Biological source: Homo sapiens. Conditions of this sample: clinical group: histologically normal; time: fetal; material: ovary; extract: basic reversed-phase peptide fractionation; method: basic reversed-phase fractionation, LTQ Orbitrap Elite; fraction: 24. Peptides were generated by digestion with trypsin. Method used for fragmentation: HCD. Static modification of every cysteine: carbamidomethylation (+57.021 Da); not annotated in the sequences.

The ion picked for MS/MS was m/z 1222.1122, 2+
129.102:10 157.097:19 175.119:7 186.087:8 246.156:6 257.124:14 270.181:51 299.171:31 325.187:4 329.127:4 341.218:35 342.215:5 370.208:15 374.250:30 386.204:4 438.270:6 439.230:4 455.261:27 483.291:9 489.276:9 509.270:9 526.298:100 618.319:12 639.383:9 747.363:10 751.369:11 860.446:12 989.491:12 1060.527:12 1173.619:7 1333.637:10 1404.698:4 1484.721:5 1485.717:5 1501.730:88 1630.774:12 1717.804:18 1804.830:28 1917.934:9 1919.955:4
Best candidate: [Carbamyl]-IIANALSSEPACLAEIEEDKAR
Probability: 0.99
Modified residues: carbamylation on the N-terminus; Formula: C102H171N29O38S; Error: +1.6 ppm; Bonds covered: 20 of 21; Protein: DNA-dependent protein kinase catalytic subunit (PRKDC, P78527); Location: 3336-3357; Organism: Homo sapiens
Fragment ions: {"b5": 526.298, "y13": 1501.730, "b2": 270.181, "b3": 341.218, "internal IAN": 299.171, "y3": 374.250, "y16": 1804.830, "b4": 455.261, "b1": 157.097, "y15": 1717.804, "internal IANA": 370.208, "internal ANA": 257.124, "y14": 1630.774, "y7": 860.446, "y9": 1060.527, "y8": 989.491, "y5": 618.319, "y13++": 751.369, "a1": 129.102, "y11": 1333.637, "y6": 747.363, "b5-NH3": 509.270, "y17": 1917.934, "y4": 489.276, "b6": 639.383, "internal AN": 186.087, "y1": 175.119, "y10": 1173.619, "y2": 246.156, "internal PAC": 329.127, "internal NALS": 386.204}